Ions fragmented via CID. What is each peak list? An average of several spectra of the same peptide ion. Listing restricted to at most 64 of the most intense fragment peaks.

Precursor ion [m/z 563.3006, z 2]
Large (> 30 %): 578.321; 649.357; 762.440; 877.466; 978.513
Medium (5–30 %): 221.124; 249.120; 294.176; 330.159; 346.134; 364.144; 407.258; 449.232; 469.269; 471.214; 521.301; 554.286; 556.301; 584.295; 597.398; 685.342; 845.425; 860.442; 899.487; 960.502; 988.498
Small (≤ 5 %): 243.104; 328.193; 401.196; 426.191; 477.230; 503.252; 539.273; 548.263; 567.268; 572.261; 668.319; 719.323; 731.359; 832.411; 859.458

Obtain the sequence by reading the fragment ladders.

The neutral mass calculated from the precursor m/z 563.3006 and charge 2+ is 1124.587 Da.

y series, C-terminal end first, starting from the mass of water plus a proton (19.018):
y2 294.176: +275.158 = a gap, perhaps F + K
y3 407.258: +113.082 = L/I
y4 521.301: +114.043 = N
y5 578.321: +57.020 = G
y6 649.357: +71.036 = A
y7 762.440: +113.083 = L/I
y8 877.466: +115.026 = D
y9 978.513: +101.047 = T
From the last y ion up to MH+: 147.08 = F

From a start of one proton (1.007), the b ions read from the N-terminal end:
b2 249.120: +248.113 = a gap, perhaps F + T
b3 364.144: +115.024 = D
b4 477.230: +113.086 = L/I
b5 548.263: +71.033 = A
b7 719.323: +171.060 = a gap, perhaps G + N
b8 832.411: +113.088 = L/I
Step from the final b ion to the whole peptide (MH+ - H2O): 275.17 = a gap, perhaps F + K

Partial sequence: FTDLAGNL<gap 275.158>. I and L are not distinguished.

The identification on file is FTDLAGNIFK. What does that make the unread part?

- FK: calculated 275.163, observed 275.158
Its calculated mass is 1124.587 Da, and the precursor gives 1124.587.

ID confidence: 99%
Peak annotations:
mz,ion
221.12,a(2)+
243.10,internal-AGN
249.12,b(2)+
294.18,y(2)+
330.16,internal-TDL
346.13,b(3)-H2O+
364.14,b(3)+
401.20,internal-TDLA
407.26,y(3)+
449.23,a(4)+
477.23,b(4)+
521.30,y(4)+
548.26,b(5)+
554.29,precursor-H2O++
578.32,y(5)+
649.36,y(6)+
719.32,b(7)+
762.44,y(7)+
832.41,b(8)+
859.46,y(8)-H2O+
860.44,y(8)-NH3+
877.47,y(8)+
960.50,y(9)-H2O+
978.51,y(9)+